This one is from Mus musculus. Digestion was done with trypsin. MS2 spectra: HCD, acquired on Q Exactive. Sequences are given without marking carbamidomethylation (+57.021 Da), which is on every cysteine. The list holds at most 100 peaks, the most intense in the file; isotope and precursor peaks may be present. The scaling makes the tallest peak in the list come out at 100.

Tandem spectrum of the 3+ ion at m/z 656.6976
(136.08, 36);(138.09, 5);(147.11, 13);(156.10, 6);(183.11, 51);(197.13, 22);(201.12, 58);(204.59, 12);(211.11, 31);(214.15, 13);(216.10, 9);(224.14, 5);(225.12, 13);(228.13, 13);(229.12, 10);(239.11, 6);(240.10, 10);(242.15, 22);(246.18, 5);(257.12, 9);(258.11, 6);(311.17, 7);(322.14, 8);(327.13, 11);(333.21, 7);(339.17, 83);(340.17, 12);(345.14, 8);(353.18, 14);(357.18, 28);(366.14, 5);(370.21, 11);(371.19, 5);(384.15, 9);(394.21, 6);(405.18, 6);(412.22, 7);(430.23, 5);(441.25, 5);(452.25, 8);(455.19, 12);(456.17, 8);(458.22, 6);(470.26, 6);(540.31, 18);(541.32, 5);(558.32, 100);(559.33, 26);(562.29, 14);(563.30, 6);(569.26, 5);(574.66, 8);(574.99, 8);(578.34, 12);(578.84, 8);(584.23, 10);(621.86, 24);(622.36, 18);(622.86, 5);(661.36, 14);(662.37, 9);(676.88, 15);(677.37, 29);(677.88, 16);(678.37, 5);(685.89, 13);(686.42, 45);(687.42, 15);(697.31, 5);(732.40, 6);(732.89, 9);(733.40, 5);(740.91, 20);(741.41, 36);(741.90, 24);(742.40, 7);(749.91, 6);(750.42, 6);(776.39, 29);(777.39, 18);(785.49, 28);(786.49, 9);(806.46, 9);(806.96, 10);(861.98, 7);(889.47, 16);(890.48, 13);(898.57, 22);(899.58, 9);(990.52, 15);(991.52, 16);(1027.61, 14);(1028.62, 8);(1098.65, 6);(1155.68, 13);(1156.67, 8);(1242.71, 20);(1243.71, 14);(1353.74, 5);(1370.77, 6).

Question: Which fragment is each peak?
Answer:
| m/z | ion |
|---|---|
| 147.11 | y1 |
| 246.18 | y2 |
| 333.21 | y3 |
| 558.32 | y6 |
| 686.42 | y7 |
| 785.49 | y8 |
| 898.57 | y9 |
| 1027.61 | y10 |
| 1098.65 | y11 |
| 1155.68 | y12 |
| 578.34 | y12 2+ |
| 1242.71 | y13 |
| 621.86 | y13 2+ |
| 1370.77 | y14 |
| 685.89 | y14 2+ |
| 749.91 | y15 2+ |
| 806.46 | y16 2+ |
| 229.12 | b2 |
| 357.18 | b3 |
| 470.26 | b4 |
| 540.31 | y6-H2O |
| 1353.74 | y14-NH3 |
| 676.88 | y14-H2O 2+ |
| 677.37 | y14-NH3 2+ |
| 740.91 | y15-H2O 2+ |
| 741.41 | y15-NH3 2+ |
| 861.98 | y17-NH3 2+ |
| 211.11 | b2-H2O |
| 339.17 | b3-H2O |
| 452.25 | b4-H2O |
| 201.12 | a2 |
| 214.15 | internal-QL-CO |
| 216.10 | internal-QS |
| 228.13 | internal-VQ |
| 240.10 | internal-GAE-H2O |
| 242.15 | internal-QL |
| 257.12 | internal-QQ |
| 258.11 | internal-GAE |
| 345.14 | internal-SGAE |
| 370.21 | internal-QLQ |
| 371.19 | internal-GAEL |
| 412.22 | internal-PGASV |
| 340.17 | b3-H2O isotope |
| 541.32 | y6-H2O isotope |
| 559.33 | y6 isotope |
| 578.84 | y12 2+ isotope |
| 622.36 | y13 2+ isotope |
| 622.86 | y13 2+ 2nd isotope |
| 677.88 | y14-NH3 2+ isotope |
| 678.37 | y14-NH3 2+ 2nd isotope |
| 687.42 | y7 isotope |
| 741.90 | y15-NH3 2+ isotope |
| 742.40 | y15-NH3 2+ 2nd isotope |
| 750.42 | y15 2+ isotope |
| 786.49 | y8 isotope |
| 806.96 | y16 2+ isotope |
| 899.58 | y9 isotope |
| 1028.62 | y10 isotope |
| 1156.67 | y12 isotope |
| 1243.71 | y13 isotope |

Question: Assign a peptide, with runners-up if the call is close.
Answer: EVQLQQSGAELVKPGASVK [almost certain, 99%]

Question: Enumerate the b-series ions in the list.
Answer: b2, b3 and b4.

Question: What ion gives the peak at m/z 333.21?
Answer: The m/z 333.21 peak is y3, meaning the last 3 residues (SVK), charge 1+.

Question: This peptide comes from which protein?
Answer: VDJ complex (A0NA69), residues 20 to 38; the same sequence is also encoded elsewhere (other genes: 3).

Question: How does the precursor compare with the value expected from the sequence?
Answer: Calculated m/z: 656.6969; error: +1.1 ppm.